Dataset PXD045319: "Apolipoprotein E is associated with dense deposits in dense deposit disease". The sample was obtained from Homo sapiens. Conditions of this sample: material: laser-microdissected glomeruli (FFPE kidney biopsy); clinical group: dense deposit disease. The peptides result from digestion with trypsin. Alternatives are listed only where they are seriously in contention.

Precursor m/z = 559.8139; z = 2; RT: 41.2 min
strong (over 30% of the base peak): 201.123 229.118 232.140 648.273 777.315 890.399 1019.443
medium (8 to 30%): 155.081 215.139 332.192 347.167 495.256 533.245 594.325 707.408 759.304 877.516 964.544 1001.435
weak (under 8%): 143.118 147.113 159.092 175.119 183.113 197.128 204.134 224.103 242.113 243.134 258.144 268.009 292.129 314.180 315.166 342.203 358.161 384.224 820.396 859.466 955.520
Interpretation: GPSGLLVYQGK
Est. probability: 99%
Next best: none close
Elemental formula: C51H83N13O15; Theoretical neutral mass: 1117.6132 Da; Share of listed intensity explained: 20%; Source protein: NADH-cytochrome b5 reductase 3 (CYB5R3, P00387); Position in protein: 144-154; Organism: Homo sapiens; Stretches of unproven order: G1-P2, G4-L5
Identified fragments: y1 147.11; y2 204.13; y3 332.19; y4 495.26; y5 594.33; y6 707.41; y8 877.52; y9 964.54; b2 155.08; b3 242.11; y3-H2O 314.18; y3-NH3 315.17; b3-H2O 224.10